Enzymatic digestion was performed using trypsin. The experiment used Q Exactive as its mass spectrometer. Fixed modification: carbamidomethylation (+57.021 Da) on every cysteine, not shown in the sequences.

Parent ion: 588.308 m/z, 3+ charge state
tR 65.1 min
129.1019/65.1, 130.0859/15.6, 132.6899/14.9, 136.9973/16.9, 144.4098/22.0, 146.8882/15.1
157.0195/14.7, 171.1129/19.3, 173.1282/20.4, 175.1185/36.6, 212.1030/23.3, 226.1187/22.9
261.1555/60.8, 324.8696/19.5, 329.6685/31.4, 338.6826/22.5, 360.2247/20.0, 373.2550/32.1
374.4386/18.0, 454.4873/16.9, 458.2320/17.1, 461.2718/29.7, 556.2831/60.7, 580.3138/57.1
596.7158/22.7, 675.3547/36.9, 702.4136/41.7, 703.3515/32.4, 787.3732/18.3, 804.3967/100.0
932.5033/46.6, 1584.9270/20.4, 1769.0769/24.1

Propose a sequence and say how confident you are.
1. GLRDNFQTEIQTVNK [99%]

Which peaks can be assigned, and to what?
{"y1-18": 129.1019, "y1-17": 130.0859, "b2": 171.1129, "y2": 261.1555, "y3": 360.2247, "y4": 461.2718, "b5": 556.2831, "a6": 675.3547, "y6": 702.4136, "b6": 703.3515, "y8": 932.5033}

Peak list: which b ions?
b2, b5 and b6.

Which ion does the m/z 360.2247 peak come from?
The peak at m/z 360.2247 is the ion y3, which here means the last 3 residues (VNK), charge 1+.